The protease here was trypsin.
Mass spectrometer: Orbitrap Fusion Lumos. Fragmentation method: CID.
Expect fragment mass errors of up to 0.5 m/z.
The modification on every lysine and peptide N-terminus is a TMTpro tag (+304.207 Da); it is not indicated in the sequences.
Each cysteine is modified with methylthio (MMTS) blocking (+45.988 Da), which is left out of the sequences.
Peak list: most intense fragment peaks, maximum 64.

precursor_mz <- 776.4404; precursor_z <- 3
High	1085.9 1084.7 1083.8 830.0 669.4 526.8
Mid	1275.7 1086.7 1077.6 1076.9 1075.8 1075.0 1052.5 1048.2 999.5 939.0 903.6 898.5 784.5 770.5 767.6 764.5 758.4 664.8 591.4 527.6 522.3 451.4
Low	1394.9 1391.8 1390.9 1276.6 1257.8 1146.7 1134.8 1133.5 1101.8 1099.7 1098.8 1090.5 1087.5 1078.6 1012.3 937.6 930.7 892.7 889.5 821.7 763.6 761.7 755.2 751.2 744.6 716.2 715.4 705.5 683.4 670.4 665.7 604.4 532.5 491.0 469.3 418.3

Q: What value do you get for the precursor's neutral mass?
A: The calculation (m/z − 1.00728) × 3 returns 2326.299 Da.

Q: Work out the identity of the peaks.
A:
451.4: y1
522.3: y2
669.4: y3
784.5: y4
898.5: y5
999.5: y6
1146.7: y7
1275.7: y8
937.6: b3
469.3: b3(2+)
1052.5: b4
526.8: b4(2+)
591.4: b5(2+)
664.8: b6(2+)
715.4: b7(2+)
830.0: b9(2+)
903.6: b10(2+)
939.0: b11(2+)
763.6: b8-H2O(2+)
770.5: parent-H2O(3+)
670.4: y3 iso1
1276.6: y8 iso1

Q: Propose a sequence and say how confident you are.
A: SKLDEFTNDFAK (secure, 99%)

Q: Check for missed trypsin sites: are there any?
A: 1 skipped, after K2.

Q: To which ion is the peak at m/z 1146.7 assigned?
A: m/z 1146.7 corresponds to y7, i.e. the last 7 residues (FTNDFAK), charge 1+.